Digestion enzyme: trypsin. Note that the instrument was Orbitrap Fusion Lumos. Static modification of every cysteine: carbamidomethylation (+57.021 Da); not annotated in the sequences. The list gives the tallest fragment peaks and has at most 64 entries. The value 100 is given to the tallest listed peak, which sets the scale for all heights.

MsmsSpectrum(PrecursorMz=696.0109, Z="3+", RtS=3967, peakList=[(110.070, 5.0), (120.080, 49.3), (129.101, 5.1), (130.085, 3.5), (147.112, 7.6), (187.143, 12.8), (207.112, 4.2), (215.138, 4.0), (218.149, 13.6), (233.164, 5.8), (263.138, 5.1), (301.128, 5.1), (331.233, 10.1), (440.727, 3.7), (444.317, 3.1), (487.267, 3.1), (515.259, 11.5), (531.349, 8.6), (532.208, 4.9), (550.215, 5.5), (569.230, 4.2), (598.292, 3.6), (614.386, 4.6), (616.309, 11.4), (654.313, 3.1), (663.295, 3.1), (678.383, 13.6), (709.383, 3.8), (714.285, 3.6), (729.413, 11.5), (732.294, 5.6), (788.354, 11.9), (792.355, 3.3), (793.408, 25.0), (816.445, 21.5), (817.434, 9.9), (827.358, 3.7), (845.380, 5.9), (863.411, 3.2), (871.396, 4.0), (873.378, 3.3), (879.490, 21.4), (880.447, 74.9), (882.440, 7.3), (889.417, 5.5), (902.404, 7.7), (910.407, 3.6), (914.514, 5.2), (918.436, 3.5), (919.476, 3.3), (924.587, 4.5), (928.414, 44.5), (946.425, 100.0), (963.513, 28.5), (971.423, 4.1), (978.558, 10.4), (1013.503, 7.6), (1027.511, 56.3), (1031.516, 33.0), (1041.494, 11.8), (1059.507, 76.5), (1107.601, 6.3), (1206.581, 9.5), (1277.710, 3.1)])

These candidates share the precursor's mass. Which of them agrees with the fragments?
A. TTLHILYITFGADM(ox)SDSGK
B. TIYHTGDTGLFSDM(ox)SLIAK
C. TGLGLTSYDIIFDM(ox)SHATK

It's B: TIYHTGDTGLFSDM(ox)SLIAK. b and y ions with a match: 1 for A, 17 for B and 2 for C.

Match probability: 99%
Peak identities:
- y1+, 147.112
- y2+, 218.149
- y3+, 331.233
- y4+, 444.317
- y5+, 531.349
- y6+, 678.383
- y7+, 793.408
- y8+, 880.447
- y8++, 440.727
- y9+, 1027.511
- b2+, 215.138
- b4+, 515.259
- b5+, 616.309
- b7+, 788.354
- b9+, 946.425
- b10+, 1059.507
- b11+, 1206.581
- y1-H2O+, 129.101
- y1-NH3+, 130.085
- y6-CH4SO+, 614.386
- y7-CH4SO+, 729.413
- y8-CH4SO+, 816.445
- y8-NH3+, 863.411
- y9-CH4SO+, 963.513
- b5-H2O+, 598.292
- b8-H2O+, 871.396
- b9-H2O+, 928.414
- b10-H2O+, 1041.494
- a2+, 187.143
- a4+, 487.267
- a10+, 1031.516
- int. YH, 301.128
- immonium H, 110.070
- immonium F, 120.080